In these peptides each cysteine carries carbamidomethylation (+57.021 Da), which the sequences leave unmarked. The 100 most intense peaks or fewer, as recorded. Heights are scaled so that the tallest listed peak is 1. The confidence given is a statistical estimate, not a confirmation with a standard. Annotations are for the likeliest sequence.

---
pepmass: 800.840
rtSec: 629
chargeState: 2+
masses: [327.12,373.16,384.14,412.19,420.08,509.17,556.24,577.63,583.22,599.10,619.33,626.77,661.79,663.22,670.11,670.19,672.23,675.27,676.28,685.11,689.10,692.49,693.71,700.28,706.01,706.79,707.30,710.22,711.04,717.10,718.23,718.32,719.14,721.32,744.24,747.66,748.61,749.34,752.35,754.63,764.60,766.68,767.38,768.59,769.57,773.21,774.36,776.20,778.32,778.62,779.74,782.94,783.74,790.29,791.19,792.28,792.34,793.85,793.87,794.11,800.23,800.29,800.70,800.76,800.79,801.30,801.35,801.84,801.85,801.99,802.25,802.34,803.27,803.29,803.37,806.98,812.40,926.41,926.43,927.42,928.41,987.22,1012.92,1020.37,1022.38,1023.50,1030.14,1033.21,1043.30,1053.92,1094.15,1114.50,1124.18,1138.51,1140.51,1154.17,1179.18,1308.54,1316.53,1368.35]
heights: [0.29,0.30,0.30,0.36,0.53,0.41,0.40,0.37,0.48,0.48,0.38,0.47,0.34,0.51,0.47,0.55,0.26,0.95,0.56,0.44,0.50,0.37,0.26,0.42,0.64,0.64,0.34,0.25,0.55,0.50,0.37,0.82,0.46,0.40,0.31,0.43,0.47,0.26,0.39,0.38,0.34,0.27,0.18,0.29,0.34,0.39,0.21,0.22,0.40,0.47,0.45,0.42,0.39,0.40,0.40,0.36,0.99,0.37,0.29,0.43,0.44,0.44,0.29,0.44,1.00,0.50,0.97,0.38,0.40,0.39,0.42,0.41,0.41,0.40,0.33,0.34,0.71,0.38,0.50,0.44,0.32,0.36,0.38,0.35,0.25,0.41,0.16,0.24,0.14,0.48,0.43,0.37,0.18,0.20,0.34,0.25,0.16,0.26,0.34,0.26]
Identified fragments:
675.27: y6
790.29: y7
1020.37: y9
1316.53: y12
926.43: b8
1023.50: b9
1138.51: b10
626.77: b11++
706.79: b12++
792.34: p-NH3++
Top hit: QRPQATEDPDNCLG (prob. 40%)

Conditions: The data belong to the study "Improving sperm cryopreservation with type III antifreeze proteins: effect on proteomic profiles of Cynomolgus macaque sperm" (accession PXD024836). Sample details: organism: Macaca fascicularis; material: sperm. Protein cleavage by trypsin. Analysis was carried out on timsTOF Pro.